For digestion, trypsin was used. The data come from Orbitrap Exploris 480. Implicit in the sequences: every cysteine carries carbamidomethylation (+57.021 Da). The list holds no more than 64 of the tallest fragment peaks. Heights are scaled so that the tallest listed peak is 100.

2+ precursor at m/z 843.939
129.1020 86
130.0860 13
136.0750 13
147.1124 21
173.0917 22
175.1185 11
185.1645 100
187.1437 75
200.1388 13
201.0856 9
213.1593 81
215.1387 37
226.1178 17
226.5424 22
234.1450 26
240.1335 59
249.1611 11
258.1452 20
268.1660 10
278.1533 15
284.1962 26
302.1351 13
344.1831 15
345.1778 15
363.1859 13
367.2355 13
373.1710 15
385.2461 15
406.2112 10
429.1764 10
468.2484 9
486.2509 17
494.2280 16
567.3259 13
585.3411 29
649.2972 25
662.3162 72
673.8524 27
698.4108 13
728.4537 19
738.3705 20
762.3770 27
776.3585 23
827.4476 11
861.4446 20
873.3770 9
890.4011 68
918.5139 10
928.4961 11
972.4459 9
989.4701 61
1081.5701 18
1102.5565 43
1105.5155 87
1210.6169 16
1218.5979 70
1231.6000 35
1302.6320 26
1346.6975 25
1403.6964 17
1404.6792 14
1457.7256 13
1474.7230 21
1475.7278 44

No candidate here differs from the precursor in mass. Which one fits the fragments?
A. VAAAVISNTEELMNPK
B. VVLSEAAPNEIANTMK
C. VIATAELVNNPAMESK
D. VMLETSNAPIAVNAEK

Answer: C

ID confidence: very high, 99%
Fragment ions: 147.1124 y1; 234.1450 y2; 363.1859 y3; 494.2280 y4; 662.3162 y6; 776.3585 y7; 890.4011 y8; 989.4701 y9; 1102.5565 y10; 1231.6000 y11; 1302.6320 y12; 1403.6964 y13; 1474.7230 y14; 213.1593 b2; 284.1962 b3; 385.2461 b4; 698.4108 b7; 129.1020 y1-H2O; 130.0860 y1-NH3; 345.1778 y3-H2O; 873.3770 y8-NH3; 972.4459 y9-NH3; 367.2355 b4-H2O; 185.1645 a2; 173.0917 int(AT); 201.0856 int(AE); 302.1351 int(TAE); 373.1710 int(ATAE); 429.1764 int(PAME)